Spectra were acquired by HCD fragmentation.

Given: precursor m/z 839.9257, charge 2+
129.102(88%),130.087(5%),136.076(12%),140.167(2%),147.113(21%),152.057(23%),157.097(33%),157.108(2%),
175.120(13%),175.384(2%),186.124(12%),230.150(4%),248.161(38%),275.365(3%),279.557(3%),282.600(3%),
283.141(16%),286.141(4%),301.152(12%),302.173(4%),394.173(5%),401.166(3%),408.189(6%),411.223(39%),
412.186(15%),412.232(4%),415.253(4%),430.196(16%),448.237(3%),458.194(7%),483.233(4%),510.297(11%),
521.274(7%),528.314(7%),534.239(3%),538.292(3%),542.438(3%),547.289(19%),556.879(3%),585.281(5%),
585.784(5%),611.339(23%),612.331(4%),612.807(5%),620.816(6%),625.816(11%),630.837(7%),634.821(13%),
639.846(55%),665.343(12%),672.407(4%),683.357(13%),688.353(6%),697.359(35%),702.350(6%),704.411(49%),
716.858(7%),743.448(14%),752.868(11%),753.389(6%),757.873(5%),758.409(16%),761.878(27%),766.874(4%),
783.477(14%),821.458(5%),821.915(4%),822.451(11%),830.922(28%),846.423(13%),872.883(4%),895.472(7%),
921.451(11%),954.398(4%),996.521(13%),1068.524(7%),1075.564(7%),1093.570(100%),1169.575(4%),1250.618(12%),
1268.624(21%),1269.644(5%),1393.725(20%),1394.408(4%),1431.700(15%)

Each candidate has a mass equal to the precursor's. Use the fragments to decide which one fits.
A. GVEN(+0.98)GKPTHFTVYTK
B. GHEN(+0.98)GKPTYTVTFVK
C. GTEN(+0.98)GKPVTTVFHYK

GVEN(+0.98)GKPTHFTVYTK, listed as A. Count of matched b and y ions: 27 for A, 2 for B and 4 for C.

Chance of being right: 99%
Fragment assignments:
1093.570  y9
129.102  a2
639.846  y11 2+
411.223  y3
248.161  y2
697.359  y12 2+
157.097  b2
830.922  precursor-H2O 2+
761.878  y13 2+
611.339  y5
1268.624  b12
147.113  y1
1393.725  y12
547.289  y9 2+
430.196  a5
758.409  y6
1431.700  b13
996.521  y8
683.357  int. PTHFTV
634.821  b12 2+
1250.618  b12-H2O
136.076  imm. Y
301.152  int. N(+0.98)GK
186.124  int. GK
510.297  y4
921.451  b9
752.868  y13-H2O 2+
625.816  b12-H2O 2+
1075.564  y9-H2O
630.837  y11-H2O 2+
895.472  y7
1068.524  b10
458.194  b5
688.353  y12-H2O 2+
130.087  y1-NH3
585.784  b11 2+ isotope
585.281  b11 2+
757.873  b14-H2O 2+
230.150  y2-H2O
1169.575  b11
766.874  b14 2+
286.141  b3
483.233  int. PTHF
538.292  y9-H2O 2+
401.166  b4
448.237  y7 2+